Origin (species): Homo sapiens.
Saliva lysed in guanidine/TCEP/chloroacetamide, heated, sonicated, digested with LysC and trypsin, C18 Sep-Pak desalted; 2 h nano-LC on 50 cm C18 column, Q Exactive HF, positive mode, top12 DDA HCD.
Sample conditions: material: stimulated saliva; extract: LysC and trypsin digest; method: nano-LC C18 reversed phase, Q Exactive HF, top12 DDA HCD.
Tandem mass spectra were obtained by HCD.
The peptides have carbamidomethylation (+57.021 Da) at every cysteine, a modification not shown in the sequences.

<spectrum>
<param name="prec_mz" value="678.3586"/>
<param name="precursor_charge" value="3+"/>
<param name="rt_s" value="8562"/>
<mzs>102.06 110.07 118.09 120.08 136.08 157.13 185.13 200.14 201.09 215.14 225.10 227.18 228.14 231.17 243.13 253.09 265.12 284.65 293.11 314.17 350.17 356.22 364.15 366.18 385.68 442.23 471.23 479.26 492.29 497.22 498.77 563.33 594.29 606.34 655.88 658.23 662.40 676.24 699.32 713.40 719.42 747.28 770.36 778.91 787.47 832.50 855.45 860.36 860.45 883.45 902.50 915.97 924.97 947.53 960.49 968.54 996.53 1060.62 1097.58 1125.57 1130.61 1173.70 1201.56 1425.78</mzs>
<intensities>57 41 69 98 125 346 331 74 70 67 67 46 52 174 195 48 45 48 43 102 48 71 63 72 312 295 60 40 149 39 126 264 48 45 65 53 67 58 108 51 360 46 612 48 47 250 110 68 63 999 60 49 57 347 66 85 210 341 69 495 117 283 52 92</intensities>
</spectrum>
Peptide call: IAEYMN[+0.9840]HLIDIGVAGFRI
Certainty: 50%
Could also be: IAEYMN[+0.9840]HLIDIGVAGFRL - 50%
The I/L forms fit the peaks equally well.
Annotated peaks for the first candidate:
719.42: y7
947.53: y9
157.13: a2
1060.62: y10
185.13: b2
1173.70: y11
563.33: y5
832.50: y8
492.29: y4
136.08: Y immonium
314.17: b3
120.08: F immonium
1425.78: y13
366.18: internal N[+0.9840]HL
201.09: internal AE
860.36: b7
662.40: y6
225.10: internal N[+0.9840]H-CO
960.49: y17++
655.88: y12++
364.15: internal AEY
860.45: y15++
924.97: y16++
102.06: E immonium
1201.56: b10
228.14: internal GVA
713.40: y13++
915.97: y16-H2O++
778.91: y14++
253.09: internal N[+0.9840]H
227.18: internal LI
265.12: internal EY-CO
293.11: internal EY
110.07: H immonium
479.26: internal N[+0.9840]HLI
497.22: internal MN[+0.9840]HL